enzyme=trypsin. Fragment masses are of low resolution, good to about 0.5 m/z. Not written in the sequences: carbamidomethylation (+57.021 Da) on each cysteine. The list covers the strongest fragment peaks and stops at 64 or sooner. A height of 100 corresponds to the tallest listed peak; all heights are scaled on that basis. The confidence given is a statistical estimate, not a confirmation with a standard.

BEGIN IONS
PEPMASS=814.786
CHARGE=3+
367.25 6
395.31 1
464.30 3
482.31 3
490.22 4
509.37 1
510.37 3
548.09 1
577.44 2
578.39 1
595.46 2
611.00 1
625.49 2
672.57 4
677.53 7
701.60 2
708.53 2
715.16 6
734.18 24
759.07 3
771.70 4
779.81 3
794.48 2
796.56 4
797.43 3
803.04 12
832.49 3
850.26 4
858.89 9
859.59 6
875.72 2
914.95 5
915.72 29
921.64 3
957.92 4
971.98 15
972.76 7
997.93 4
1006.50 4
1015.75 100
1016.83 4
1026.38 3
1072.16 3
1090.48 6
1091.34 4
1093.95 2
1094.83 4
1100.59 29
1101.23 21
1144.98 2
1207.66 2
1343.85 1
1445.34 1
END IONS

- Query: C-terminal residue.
  K (lysine).

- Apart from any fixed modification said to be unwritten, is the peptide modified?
  Yes, a heavy SILAC label on K11, a heavy SILAC label on K16 and a heavy SILAC label on K21.

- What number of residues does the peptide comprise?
  The peptide has 21 residues.

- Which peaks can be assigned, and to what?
  1015.75 -> y17++, 1100.59 -> y19++, 915.72 -> y15++, 734.18 -> y19+++, 971.98 -> y16++, 858.89 -> y14++, 677.53 -> y17+++, 672.57 -> y11++, 1072.16 -> y18++, 510.37 -> y4, 482.31 -> b5-H2O, 832.49 -> y7, 794.48 -> y13++, 708.53 -> b7-H2O, 1207.66 -> y10, 1343.85 -> y11

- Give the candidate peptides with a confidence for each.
  EIGISLLEEDK(+8)IDFAK(+8)DLLEK(+8), probability 0.99